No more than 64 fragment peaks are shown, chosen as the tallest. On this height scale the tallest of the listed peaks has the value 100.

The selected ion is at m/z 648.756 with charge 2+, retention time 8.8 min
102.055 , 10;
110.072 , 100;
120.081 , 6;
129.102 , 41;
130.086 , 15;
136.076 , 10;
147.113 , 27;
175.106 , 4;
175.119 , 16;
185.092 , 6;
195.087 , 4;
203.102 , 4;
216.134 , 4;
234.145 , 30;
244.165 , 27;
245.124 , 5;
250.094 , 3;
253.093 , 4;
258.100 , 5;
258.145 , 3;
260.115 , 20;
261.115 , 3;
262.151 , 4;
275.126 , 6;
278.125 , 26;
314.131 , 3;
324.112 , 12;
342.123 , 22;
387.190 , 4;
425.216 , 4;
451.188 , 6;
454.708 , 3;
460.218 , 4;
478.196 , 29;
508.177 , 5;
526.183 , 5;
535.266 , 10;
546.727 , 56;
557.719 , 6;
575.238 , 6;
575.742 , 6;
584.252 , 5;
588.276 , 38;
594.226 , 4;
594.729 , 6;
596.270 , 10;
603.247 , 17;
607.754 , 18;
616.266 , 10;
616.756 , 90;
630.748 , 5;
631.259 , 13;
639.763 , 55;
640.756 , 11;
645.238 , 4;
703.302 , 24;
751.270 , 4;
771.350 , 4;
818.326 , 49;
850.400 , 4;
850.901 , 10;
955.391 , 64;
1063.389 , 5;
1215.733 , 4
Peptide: M(+15.99)GHHDDYYSR (confident)
Modified residues: oxidation on M1; Monoisotopic mass: 1295.4989 Da; Bonds covered: 9 of 9; Species: Homo sapiens; Order not shown by the fragments: none
Annotation: 110.072 -> imm(H) | 136.076 -> imm(Y) | 175.119 -> y1 | 195.087 -> int GH | 245.124 -> y2-17 | 253.093 -> int HD | 262.151 -> y2 | 275.126 -> int HH | 278.125 -> b3-64 | 314.131 -> a3 | 324.112 -> b3-18 | 342.123 -> b3 | 425.216 -> y3 | 478.196 -> y7^2+ | 546.727 -> y8^2+ | 575.238 -> y9^2+ | 575.742 -> y9^2+ iso1 | 588.276 -> y4 | 616.756 -> p-64^2+ | 645.238 -> b6-64 | 703.302 -> y5 | 818.326 -> y6 | 955.391 -> y7

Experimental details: The material is from Homo sapiens. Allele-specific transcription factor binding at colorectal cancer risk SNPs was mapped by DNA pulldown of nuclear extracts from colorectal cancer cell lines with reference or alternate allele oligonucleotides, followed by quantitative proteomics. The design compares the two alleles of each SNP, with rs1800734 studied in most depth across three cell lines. Experimental condition: strain: LoVo. Protease: trypsin. Fragmented using HCD.